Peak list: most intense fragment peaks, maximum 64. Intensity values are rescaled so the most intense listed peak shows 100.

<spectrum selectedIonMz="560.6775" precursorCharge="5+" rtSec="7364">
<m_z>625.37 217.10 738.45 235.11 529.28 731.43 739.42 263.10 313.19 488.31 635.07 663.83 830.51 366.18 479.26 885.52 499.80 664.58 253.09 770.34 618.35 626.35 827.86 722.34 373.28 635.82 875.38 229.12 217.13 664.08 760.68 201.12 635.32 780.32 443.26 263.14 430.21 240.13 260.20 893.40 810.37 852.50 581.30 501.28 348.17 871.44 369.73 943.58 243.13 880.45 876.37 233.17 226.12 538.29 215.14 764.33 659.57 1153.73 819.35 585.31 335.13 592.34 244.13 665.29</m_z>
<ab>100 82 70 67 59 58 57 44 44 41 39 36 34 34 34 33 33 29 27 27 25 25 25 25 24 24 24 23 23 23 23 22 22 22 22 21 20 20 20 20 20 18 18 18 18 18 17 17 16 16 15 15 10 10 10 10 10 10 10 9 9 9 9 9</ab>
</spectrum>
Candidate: FDSDKNGYIEEKEMDLFIHDLLK (0.99)
Modifications: none; Elemental formula: C126H191N29O41S; Calculated mass: 2798.3473 Da; Precursor error: +1.4 ppm; Explained intensity: 37%; Backbone bonds with an ion: 10 of 22; From protein: EF-hand domain-containing protein (NEMVEDRAFT_v1g240187, A7RRJ7); Stretches of unproven order: F1-D2, S3-G7, Y8-I9, E10-D15, L22-K23
Fragment annotation: y5 at 625.37 | y6 at 738.45 | a2 at 235.11 | b2 at 263.10 | y5++ at 313.19 | y4 at 488.31 | IHD internal at 366.18 | IHDL internal at 479.26 | y7 at 885.52 | y8++ at 499.80 | y3 at 373.28 | y7++ at 443.26 | y2 at 260.20 | y14-H2O++ at 871.44 | y6++ at 369.73 | y14++ at 880.45 | b7 at 764.33 | NGY internal at 335.13

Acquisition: Organism: Nematostella vectensis. Enzymatic digestion was performed using trypsin. Which instrument and fragmentation? Q Exactive and HCD.